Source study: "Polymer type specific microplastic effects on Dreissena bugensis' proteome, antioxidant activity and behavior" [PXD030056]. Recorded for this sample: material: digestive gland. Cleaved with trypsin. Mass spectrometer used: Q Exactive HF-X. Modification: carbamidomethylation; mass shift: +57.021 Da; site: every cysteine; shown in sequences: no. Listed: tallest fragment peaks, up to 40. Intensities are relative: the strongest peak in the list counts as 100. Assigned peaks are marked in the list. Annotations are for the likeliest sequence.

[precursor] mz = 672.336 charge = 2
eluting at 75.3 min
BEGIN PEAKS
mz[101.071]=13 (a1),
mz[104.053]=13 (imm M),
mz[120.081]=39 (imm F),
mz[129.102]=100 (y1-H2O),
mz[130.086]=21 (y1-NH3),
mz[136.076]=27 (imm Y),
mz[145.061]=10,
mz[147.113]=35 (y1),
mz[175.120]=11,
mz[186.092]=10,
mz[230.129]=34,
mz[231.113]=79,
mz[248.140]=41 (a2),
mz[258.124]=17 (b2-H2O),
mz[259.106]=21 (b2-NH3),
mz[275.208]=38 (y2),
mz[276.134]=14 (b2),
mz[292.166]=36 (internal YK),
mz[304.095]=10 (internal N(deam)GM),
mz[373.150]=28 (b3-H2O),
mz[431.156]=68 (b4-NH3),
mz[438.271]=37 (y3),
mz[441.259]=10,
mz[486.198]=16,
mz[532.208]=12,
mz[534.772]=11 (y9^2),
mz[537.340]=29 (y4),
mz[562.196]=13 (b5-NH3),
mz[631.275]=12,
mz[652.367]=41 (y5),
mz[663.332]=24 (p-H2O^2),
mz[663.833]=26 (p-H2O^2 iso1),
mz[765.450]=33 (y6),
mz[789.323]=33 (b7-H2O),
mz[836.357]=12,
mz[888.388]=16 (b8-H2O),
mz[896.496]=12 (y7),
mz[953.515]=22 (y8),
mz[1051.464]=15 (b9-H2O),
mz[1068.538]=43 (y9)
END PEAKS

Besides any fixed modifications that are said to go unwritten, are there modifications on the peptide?
Yes, the following: deamidation on N3.

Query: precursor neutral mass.
Mass (neutral) 1342.657 Da, computed as (m/z − 1.00728) × 2.

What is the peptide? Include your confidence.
{"QFN(deam)GMIDVYKK": 0.99}

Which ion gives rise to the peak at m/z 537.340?
m/z 537.340: y4, the last 4 residues (VYKK), charge 1+.

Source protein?
ADP/ATP translocase (DPMN_023716, A0A9D4RBM8, Dreissena polymorpha), residues 160 to 170.